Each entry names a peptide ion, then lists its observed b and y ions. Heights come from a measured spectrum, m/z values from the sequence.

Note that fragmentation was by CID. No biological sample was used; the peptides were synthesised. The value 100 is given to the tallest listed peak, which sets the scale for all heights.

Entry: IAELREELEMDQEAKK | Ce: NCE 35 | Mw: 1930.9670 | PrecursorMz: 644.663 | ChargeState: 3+
mz=185.128 intensity=2 ion=b2
mz=275.208 intensity=2 ion=y2
mz=302.177 intensity=6 ion=y5^2
mz=314.171 intensity=3 ion=b3
mz=346.245 intensity=5 ion=y3
mz=356.703 intensity=1 ion=b6^2
mz=359.690 intensity=3 ion=y6^2
mz=421.224 intensity=3 ion=b7^2
mz=425.210 intensity=12 ion=y7^2
mz=427.255 intensity=1 ion=b4
mz=475.287 intensity=5 ion=y4
mz=477.766 intensity=3 ion=b8^2
mz=489.732 intensity=5 ion=y8^2
mz=542.288 intensity=5 ion=b9^2
mz=546.274 intensity=9 ion=y9^2
mz=583.356 intensity=6 ion=b5
mz=603.346 intensity=14 ion=y5
mz=607.808 intensity=4 ion=b10^2
mz=610.795 intensity=3 ion=y10^2
mz=665.321 intensity=3 ion=b11^2
mz=675.316 intensity=1 ion=y11^2
mz=712.399 intensity=2 ion=b6
mz=718.373 intensity=23 ion=y6
mz=729.351 intensity=2 ion=b12^2
mz=753.367 intensity=6 ion=y12^2
mz=793.872 intensity=5 ion=b13^2
mz=809.909 intensity=32 ion=y13^2
mz=829.391 intensity=1 ion=b14^2
mz=841.441 intensity=20 ion=b7
mz=849.413 intensity=30 ion=y7
mz=874.430 intensity=100 ion=y14^2
mz=893.438 intensity=4 ion=b15^2
mz=909.949 intensity=84 ion=y15^2
mz=954.525 intensity=16 ion=b8
mz=978.456 intensity=13 ion=y8
mz=1083.568 intensity=22 ion=b9
mz=1091.540 intensity=3 ion=y9
mz=1214.609 intensity=4 ion=b10
mz=1329.635 intensity=9 ion=b11
mz=1657.774 intensity=2 ion=b14

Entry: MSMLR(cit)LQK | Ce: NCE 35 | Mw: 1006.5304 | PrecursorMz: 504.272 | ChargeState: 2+
mz=147.113 intensity=12 ion=y1
mz=219.080 intensity=37 ion=b2
mz=275.171 intensity=23 ion=y2
mz=329.716 intensity=4 ion=y5^2
mz=350.120 intensity=31 ion=b3
mz=388.255 intensity=74 ion=y3
mz=395.236 intensity=51 ion=y6^2
mz=431.220 intensity=6 ion=b7^2
mz=438.752 intensity=14 ion=y7^2
mz=463.204 intensity=50 ion=b4
mz=545.341 intensity=76 ion=y4
mz=620.289 intensity=32 ion=b5
mz=658.425 intensity=74 ion=y5
mz=733.374 intensity=18 ion=b6
mz=789.465 intensity=100 ion=y6
mz=861.432 intensity=52 ion=b7
mz=876.497 intensity=68 ion=y7

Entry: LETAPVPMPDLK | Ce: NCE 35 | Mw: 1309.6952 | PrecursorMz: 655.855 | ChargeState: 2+
mz=243.134 intensity=9 ion=b2
mz=260.197 intensity=5 ion=y2
mz=344.182 intensity=7 ion=b3
mz=350.689 intensity=1 ion=y6^2
mz=415.219 intensity=16 ion=b4
mz=448.749 intensity=12 ion=y8^2
mz=472.277 intensity=12 ion=y4
mz=484.268 intensity=1 ion=y9^2
mz=534.792 intensity=5 ion=y10^2
mz=599.313 intensity=1 ion=y11^2
mz=603.317 intensity=1 ion=y5
mz=611.340 intensity=17 ion=b6
mz=700.370 intensity=34 ion=y6
mz=799.438 intensity=2 ion=y7
mz=839.433 intensity=9 ion=b8
mz=896.491 intensity=100 ion=y8
mz=967.528 intensity=8 ion=y9
mz=1051.513 intensity=7 ion=b10
mz=1068.576 intensity=21 ion=y10
mz=1164.597 intensity=3 ion=b11

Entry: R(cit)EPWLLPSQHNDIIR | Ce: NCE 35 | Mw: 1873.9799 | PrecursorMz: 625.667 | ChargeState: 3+
mz=258.661 intensity=1 ion=y4^2
mz=287.135 intensity=8 ion=b2
mz=288.203 intensity=1 ion=y2
mz=401.287 intensity=1 ion=y3
mz=490.764 intensity=1 ion=b8^2
mz=491.757 intensity=1 ion=y8^2
mz=540.283 intensity=33 ion=y9^2
mz=570.267 intensity=1 ion=b4
mz=596.825 intensity=13 ion=y10^2
mz=653.367 intensity=10 ion=y11^2
mz=683.351 intensity=1 ion=b5
mz=737.857 intensity=2 ion=b12^2
mz=746.407 intensity=5 ion=y12^2
mz=794.933 intensity=100 ion=y13^2
mz=796.435 intensity=11 ion=b6
mz=850.941 intensity=2 ion=b14^2
mz=859.455 intensity=3 ion=y14^2
mz=1079.559 intensity=3 ion=y9

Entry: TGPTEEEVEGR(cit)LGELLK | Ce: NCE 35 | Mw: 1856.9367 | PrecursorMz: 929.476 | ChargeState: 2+
mz=260.197 intensity=2 ion=y2
mz=357.177 intensity=4 ion=b4
mz=373.281 intensity=21 ion=y3
mz=486.219 intensity=6 ion=b5
mz=502.324 intensity=18 ion=y4
mz=557.827 intensity=4 ion=y10^2
mz=559.345 intensity=80 ion=y5
mz=593.765 intensity=3 ion=b11^2
mz=615.262 intensity=9 ion=b6
mz=650.307 intensity=9 ion=b12^2
mz=672.429 intensity=79 ion=y6
mz=743.339 intensity=14 ion=b14^2
mz=744.305 intensity=20 ion=b7
mz=799.881 intensity=25 ion=b15^2
mz=801.915 intensity=4 ion=y14^2
mz=829.514 intensity=6 ion=y7
mz=843.373 intensity=48 ion=b8
mz=850.441 intensity=24 ion=y15^2
mz=856.423 intensity=11 ion=b16^2
mz=878.952 intensity=7 ion=y16^2
mz=886.536 intensity=100 ion=y8
mz=972.416 intensity=45 ion=b9
mz=1015.578 intensity=72 ion=y9
mz=1029.437 intensity=12 ion=b10
mz=1114.647 intensity=41 ion=y10
mz=1186.522 intensity=17 ion=b11
mz=1243.689 intensity=20 ion=y11
mz=1299.606 intensity=47 ion=b12
mz=1356.628 intensity=10 ion=b13
mz=1372.732 intensity=33 ion=y12
mz=1485.670 intensity=29 ion=b14
mz=1501.774 intensity=16 ion=y13
mz=1598.754 intensity=19 ion=b15
mz=1711.839 intensity=35 ion=b16

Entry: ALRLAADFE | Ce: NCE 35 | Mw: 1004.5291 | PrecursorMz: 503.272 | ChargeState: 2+
mz=148.060 intensity=15 ion=y1
mz=185.128 intensity=2 ion=b2
mz=263.179 intensity=7 ion=b5^2
mz=295.129 intensity=54 ion=y2
mz=341.230 intensity=17 ion=b3
mz=356.211 intensity=3 ion=b7^2
mz=410.156 intensity=20 ion=y3
mz=411.211 intensity=3 ion=y7^2
mz=429.745 intensity=60 ion=b8^2
mz=454.314 intensity=7 ion=b4
mz=467.753 intensity=3 ion=y8^2
mz=481.193 intensity=31 ion=y4
mz=525.351 intensity=40 ion=b5
mz=552.230 intensity=4 ion=y5
mz=596.388 intensity=39 ion=b6
mz=665.314 intensity=15 ion=y6
mz=711.415 intensity=70 ion=b7
mz=821.415 intensity=9 ion=y7
mz=858.483 intensity=100 ion=b8

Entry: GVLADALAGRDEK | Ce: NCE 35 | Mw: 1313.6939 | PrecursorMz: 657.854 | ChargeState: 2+
mz=270.181 intensity=7 ion=b3
mz=276.155 intensity=21 ion=y2
mz=341.218 intensity=8 ion=b4
mz=391.182 intensity=4 ion=y3
mz=430.235 intensity=6 ion=y8^2
mz=456.245 intensity=8 ion=b5
mz=487.749 intensity=5 ion=y9^2
mz=520.280 intensity=2 ion=b11^2
mz=523.267 intensity=14 ion=y10^2
mz=527.282 intensity=10 ion=b6
mz=547.283 intensity=8 ion=y4
mz=579.809 intensity=38 ion=y11^2
mz=584.801 intensity=5 ion=b12^2
mz=604.305 intensity=37 ion=y5
mz=629.344 intensity=7 ion=y12^2
mz=640.366 intensity=34 ion=b7
mz=675.342 intensity=39 ion=y6
mz=711.404 intensity=6 ion=b8
mz=768.425 intensity=1 ion=b9
mz=788.426 intensity=22 ion=y7
mz=859.463 intensity=43 ion=y8
mz=924.526 intensity=7 ion=b10
mz=974.490 intensity=27 ion=y9
mz=1039.553 intensity=100 ion=b11
mz=1045.527 intensity=16 ion=y10
mz=1158.611 intensity=4 ion=y11
mz=1168.596 intensity=20 ion=b12

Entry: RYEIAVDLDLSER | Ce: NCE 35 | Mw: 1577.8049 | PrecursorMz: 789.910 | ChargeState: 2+
mz=304.162 intensity=2 ion=y2
mz=320.172 intensity=2 ion=b2
mz=391.194 intensity=2 ion=y3
mz=449.214 intensity=10 ion=b3
mz=473.746 intensity=1 ion=y8^2
mz=504.278 intensity=69 ion=y4
mz=562.298 intensity=4 ion=b4
mz=565.806 intensity=3 ion=y10^2
mz=594.817 intensity=3 ion=b10^2
mz=619.305 intensity=5 ion=y5
mz=633.336 intensity=3 ion=b5
mz=702.854 intensity=5 ion=b12^2
mz=732.404 intensity=89 ion=b6
mz=847.431 intensity=100 ion=b7
mz=946.484 intensity=4 ion=y8
mz=960.515 intensity=5 ion=b8
mz=1017.521 intensity=7 ion=y9
mz=1075.542 intensity=90 ion=b9
mz=1130.605 intensity=15 ion=y10
mz=1188.626 intensity=10 ion=b10
mz=1259.648 intensity=6 ion=y11
mz=1275.658 intensity=1 ion=b11
mz=1404.701 intensity=11 ion=b12
mz=1422.711 intensity=10 ion=y12